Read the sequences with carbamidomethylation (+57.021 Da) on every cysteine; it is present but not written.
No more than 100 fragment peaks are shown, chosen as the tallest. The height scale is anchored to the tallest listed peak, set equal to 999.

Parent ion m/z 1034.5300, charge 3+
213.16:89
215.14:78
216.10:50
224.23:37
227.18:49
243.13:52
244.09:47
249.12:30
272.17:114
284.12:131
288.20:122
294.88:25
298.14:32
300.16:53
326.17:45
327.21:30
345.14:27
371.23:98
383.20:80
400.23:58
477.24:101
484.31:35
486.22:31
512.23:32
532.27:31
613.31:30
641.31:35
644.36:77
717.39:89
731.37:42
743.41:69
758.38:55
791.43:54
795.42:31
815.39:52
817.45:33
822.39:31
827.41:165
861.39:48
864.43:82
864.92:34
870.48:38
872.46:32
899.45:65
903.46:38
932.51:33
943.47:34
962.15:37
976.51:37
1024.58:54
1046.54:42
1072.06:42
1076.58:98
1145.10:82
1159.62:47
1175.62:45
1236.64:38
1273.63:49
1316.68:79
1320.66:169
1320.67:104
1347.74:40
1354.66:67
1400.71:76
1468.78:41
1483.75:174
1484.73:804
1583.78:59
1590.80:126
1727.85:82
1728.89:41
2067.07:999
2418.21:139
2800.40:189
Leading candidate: SLTPADVEFVTTLHGDDQVSFVVLMQPR (prob. 0.90)
PTMs: none; Formula: C138H217N35O44S; Precursor mass error: +4.6 ppm; Intensity explained: 24%; Backbone bonds with an ion: 11 of 27; From protein: Indole-3-glycerol phosphate synthase (SRIMR7_08615, A0ABY3YXV2); Residues: 11-38
Explained peaks: 272.17 y2; 284.12 internal-PAD; 383.20 internal-PADV; 400.23 y3; 512.23 internal-PADVE; 644.36 y5; 743.41 y6; 758.38 y13-H2O++; 864.43 y15++; 1076.58 y9; 1145.10 y20++; 1316.68 y23++; 1400.71 y25++; 1590.80 y14; 1727.85 y15; 2418.21 y21; 2800.40 y25

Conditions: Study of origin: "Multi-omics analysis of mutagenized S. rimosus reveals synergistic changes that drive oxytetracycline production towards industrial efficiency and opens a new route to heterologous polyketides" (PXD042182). The sample was sourced from Streptomyces rimosus subsp. rimosus. Experimental condition: material: cells. Proteins were subjected to digestion with trypsin. Which instrument? Q Exactive HF. Where isotope peaks gave a fragment's charge, it was converted to its singly charged m/z.